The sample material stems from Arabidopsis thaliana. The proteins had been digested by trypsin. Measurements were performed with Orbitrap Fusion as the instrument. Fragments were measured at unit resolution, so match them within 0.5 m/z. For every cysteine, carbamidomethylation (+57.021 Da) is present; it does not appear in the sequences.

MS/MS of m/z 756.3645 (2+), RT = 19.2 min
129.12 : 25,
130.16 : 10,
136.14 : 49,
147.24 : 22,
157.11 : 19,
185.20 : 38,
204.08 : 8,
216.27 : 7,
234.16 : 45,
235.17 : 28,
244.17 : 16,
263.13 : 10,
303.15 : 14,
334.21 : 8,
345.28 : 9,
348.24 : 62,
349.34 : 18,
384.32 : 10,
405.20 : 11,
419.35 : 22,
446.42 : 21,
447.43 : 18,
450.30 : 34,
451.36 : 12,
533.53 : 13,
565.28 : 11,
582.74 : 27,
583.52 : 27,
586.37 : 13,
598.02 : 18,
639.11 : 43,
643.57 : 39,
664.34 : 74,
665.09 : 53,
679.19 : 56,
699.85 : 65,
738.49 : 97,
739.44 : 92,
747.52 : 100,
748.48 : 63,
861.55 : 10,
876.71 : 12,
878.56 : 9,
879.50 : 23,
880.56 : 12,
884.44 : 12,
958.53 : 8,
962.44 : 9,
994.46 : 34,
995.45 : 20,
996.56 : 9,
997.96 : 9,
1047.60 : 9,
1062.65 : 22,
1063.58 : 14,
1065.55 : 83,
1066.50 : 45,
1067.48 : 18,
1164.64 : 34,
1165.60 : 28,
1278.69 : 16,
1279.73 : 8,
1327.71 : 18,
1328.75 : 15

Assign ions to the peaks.
* 147.24 = y1 +K
* 234.16 = y2 +S
* 450.30 = y4 +SE
* 565.28 = y5 +D
* 879.50 = y8 +KDA
* 994.46 = y9 +D
* 1065.55 = y10 +A
* 533.53 = y10++
* 1164.64 = y11 +V
* 1327.71 = y12 +Y
* 664.34 = y12++
* 699.85 = y13++ +A
* 185.20 = b2 +IA
* 348.24 = b3 +Y
* 1062.65 = b10
* 1278.69 = b12 +SE
* 129.12 = y1-H2O
* 216.27 = y2-H2O
* 345.28 = y3-H2O
* 157.11 = a2
* 419.35 = a4
* 747.52 = precursor-H2O++
* 136.14 = Imm-Y
* 451.36 = y4 iso1
* 880.56 = y8 iso1
* 995.45 = y9 iso1
* 1063.58 = b10 iso1
* 1066.50 = y10 iso1
* 1165.60 = y11 iso1
* 1279.73 = b12 iso1
* 1328.75 = y12 iso1

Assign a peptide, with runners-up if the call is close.
IAYVADKDADSESK
Conf.: 0.99